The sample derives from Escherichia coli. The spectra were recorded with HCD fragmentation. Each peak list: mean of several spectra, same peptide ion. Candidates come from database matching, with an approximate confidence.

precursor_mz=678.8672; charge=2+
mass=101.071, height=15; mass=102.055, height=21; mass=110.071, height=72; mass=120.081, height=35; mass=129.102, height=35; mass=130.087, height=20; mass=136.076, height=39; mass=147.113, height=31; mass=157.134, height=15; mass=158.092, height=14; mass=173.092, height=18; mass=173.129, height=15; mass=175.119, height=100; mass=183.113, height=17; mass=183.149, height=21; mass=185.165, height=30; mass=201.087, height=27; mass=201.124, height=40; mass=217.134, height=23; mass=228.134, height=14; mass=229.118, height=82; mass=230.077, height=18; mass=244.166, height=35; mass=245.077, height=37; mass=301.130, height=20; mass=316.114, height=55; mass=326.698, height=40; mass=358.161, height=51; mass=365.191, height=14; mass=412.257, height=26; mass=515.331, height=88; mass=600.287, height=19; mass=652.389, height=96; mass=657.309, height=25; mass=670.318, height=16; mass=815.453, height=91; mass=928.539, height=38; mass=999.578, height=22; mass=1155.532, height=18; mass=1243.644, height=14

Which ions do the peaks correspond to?
175.119: y(1)+ +R, 515.331: y(5)+, 652.389: y(6)+ +H, 326.698: y(6)++, 815.453: y(7)+ +Y, 928.539: y(8)+ +L, 999.578: y(9)+ +A, 1243.644: y(11)+ +DE, 229.118: b(2)+ +LD, 358.161: b(3)+ +E, 158.092: y(1)-NH3+, 201.124: a(2)+, 173.092: internal EA-CO, 201.087: internal EA, 228.134: internal GAV, 245.077: internal DE, 301.130: internal YH, 316.114: internal DEA, 365.191: internal HGAV, 102.055: E immonium, 110.071: H immonium, 136.076: Y immonium

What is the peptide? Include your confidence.
LDEALYHGAVLR 99%

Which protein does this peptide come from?
Cation efflux system protein CusA (cusA, P38054), residues 969 to 980.

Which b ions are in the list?
b2 and b3.

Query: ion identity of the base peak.
Peak m/z 175.119 -> y(1)+: the last residue (R), charge 1+.